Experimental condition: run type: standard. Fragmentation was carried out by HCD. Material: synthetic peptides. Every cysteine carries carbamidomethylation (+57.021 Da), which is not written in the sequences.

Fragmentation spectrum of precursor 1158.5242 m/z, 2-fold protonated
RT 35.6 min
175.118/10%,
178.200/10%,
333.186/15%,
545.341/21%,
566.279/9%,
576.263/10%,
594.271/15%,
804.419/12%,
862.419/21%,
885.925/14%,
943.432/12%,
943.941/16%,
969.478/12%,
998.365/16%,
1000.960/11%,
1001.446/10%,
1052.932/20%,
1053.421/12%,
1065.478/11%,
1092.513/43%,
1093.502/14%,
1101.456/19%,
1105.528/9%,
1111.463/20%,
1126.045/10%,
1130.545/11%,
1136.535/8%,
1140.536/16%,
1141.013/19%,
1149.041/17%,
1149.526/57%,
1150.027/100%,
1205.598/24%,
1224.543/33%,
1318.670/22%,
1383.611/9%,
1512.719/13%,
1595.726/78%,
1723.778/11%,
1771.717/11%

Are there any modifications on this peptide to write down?
No, none.

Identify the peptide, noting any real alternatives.
SVEDDEEGHLICQSGDVLSAR (confidence 0.99)

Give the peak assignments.
175.118: y1
333.186: y3
545.341: y5
804.419: y8
885.925: y16++
943.432: y17++
943.941: y17++ iso1
998.365: b9
1000.960: y18++
1065.478: y19++
1092.513: y10
1111.463: b10
1149.526: p-H2O++
1150.027: p-NH3++
1205.598: y11
1224.543: b11
1318.670: y12
1771.717: b16

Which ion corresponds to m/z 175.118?
m/z 175.118 is due to y1, that is, the last residue (R), charge 1+.

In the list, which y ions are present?
y1, y3, y5, y8, y10, y11, y12, y16, y17, y18 and y19.

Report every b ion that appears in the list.
b9, b10, b11 and b16.